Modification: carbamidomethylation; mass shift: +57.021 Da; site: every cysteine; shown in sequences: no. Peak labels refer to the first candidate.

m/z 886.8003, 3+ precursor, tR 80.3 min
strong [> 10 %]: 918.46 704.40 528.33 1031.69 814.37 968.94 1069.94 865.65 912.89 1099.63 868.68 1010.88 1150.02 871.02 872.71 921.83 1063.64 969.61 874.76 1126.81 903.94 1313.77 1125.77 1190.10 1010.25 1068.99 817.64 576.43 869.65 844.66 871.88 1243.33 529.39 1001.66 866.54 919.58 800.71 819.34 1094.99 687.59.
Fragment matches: 576.43: y5; 704.40: y6; 817.64: y7; 918.46: y8; 1031.69: y9; 903.94: y16(2+); 528.33: b5; 1099.63: b10; 814.37: b15(2+); 871.02: b16(2+); 921.83: b17(2+); 1150.02: b21(2+); 1190.10: b22-18(2+); 529.39: b5 M+1; 919.58: y8 M+1
Call: YGPPLPVEFVAENDVITIQNTVSR
Match confidence: good
Other possibilities: n/a
Explained intensity: 46% | Bonds covered: 9 of 23 | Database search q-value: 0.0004 | Protein's organism: Trypanosoma brucei | Order not fixed by the main ion series: Y1-L5, P6-E8, F9-V10, A11-V15, N20-T21, V22-R24

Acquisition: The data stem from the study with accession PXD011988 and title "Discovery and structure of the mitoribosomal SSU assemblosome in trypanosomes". The specimen is from Trypanosoma brucei brucei TREU927. Conditions of this sample: strain: TREU927; material: affinity-purified mitoribosomal small subunit assembly intermediate. Digestion protease: trypsin. Spectra were acquired on LTQ Orbitrap Elite. Fragment masses are of low resolution, good to about 0.5 m/z.